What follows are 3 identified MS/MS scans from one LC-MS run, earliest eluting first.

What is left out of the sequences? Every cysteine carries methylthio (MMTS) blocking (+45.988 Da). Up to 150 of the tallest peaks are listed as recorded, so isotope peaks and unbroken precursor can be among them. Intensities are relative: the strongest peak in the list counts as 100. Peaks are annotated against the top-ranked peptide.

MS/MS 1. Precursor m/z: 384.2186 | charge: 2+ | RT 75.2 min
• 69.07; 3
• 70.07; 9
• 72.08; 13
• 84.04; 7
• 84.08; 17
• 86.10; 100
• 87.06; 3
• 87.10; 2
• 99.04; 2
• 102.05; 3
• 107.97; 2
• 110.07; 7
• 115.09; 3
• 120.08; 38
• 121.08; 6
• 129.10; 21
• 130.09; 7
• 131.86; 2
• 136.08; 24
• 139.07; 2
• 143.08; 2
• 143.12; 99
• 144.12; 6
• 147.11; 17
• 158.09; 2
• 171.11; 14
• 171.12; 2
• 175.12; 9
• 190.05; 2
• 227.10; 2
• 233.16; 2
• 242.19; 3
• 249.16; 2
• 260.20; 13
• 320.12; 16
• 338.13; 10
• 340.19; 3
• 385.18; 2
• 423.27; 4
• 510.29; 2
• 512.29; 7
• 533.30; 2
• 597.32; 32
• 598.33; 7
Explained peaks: y1+ +K at 147.11 | y2+ +L at 260.20 | y4+ +SY at 510.29 | y5+ +S at 597.32 | b2+ +GL at 171.11 | y1-H2O+ at 129.10 | y1-NH3+ at 130.09 | y2-H2O+ at 242.19 | a2+ at 143.12 | internal SSY-H2O at 320.12 | internal SSY at 338.13 | imm(K-NH3) at 84.08 | imm(L/I) at 86.10 | imm(Y) at 136.08 | imm(L/I) iso1 at 87.10 | a2+ iso1 at 144.12 | y5+ iso1 at 598.33
Assignment: GLSSYLK (confidence 0.99)
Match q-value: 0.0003

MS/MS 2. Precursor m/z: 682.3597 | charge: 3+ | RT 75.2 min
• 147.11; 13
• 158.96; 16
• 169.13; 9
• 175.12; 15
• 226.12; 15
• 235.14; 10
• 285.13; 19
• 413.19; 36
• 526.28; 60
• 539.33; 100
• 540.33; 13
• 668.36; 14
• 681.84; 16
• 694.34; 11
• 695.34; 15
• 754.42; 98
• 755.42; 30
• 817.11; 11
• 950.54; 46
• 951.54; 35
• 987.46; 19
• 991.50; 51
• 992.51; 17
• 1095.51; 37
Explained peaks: y1+ +R at 175.12 | y5+ at 539.33 | y7+ +SQ at 754.42 | y9+ +PV at 950.54 | y13++ at 668.36 | b2+ +FH at 285.13 | b3+ +Q at 413.19 | b4+ +I at 526.28 | b10+ at 1095.51 | internal QP at 226.12 | y5+ iso1 at 540.33 | y7+ iso1 at 755.42 | y9+ iso1 at 951.54
Assignment: FHQIPSSPSNPVSQPAPVR (confidence 0.90)
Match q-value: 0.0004

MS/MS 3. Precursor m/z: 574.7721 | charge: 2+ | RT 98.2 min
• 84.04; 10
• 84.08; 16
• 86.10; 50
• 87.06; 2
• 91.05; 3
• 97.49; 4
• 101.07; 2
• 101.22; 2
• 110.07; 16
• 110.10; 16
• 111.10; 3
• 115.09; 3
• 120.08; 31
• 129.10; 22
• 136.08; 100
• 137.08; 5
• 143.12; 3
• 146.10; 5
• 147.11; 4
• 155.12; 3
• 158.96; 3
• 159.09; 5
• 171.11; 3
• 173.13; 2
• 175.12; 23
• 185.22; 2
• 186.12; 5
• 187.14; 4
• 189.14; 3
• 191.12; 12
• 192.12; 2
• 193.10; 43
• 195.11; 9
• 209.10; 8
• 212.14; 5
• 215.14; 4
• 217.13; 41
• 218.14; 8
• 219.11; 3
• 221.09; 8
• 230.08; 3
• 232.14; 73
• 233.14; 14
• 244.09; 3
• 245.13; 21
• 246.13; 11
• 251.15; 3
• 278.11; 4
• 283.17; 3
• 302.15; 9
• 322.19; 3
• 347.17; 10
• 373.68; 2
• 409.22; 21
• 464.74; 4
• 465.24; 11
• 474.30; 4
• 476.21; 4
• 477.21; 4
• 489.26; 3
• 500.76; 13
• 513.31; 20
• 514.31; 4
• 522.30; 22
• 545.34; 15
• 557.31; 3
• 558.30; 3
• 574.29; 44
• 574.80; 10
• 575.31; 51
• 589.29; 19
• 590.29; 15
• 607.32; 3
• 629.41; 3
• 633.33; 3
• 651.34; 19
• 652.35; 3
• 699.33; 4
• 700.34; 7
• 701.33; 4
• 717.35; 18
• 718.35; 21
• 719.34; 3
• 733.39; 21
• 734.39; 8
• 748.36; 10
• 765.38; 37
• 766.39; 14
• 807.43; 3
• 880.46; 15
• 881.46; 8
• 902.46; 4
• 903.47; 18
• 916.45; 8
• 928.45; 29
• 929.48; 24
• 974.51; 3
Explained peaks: y1+ +R at 175.12 | y2+ +F at 322.19 | y3+ +S at 409.22 | y4+ +L at 522.30 | y5+ +E at 651.34 | y6+ +N at 765.38 | y7+ +Y at 928.45 | b2+ +GY at 221.09 | y5-H2O+ at 633.33 | y6-NH3+ at 748.36 | a2+ at 193.10 | imm(E-H2O) at 84.04 | imm(L/I) at 86.10 | imm(N) at 87.06 | imm(F) at 120.08 | imm(Y) at 136.08 | imm(Y) iso1 at 137.08 | y5+ iso1 at 652.35 | y6+ iso1 at 766.39
Assignment: GYYNELSFR (confidence 0.99)
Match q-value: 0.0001

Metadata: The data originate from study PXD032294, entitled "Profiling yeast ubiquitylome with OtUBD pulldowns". organism=Saccharomyces cerevisiae. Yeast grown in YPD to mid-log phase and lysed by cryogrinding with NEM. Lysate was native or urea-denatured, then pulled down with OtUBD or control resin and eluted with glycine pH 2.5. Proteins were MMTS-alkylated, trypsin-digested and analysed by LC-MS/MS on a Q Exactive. Sample details: material: whole cell lysate, affinity pulldown eluate; medium: YPD; time: mid-exponential phase. Enzymatic digestion was performed using trypsin. These spectra were measured on Q Exactive.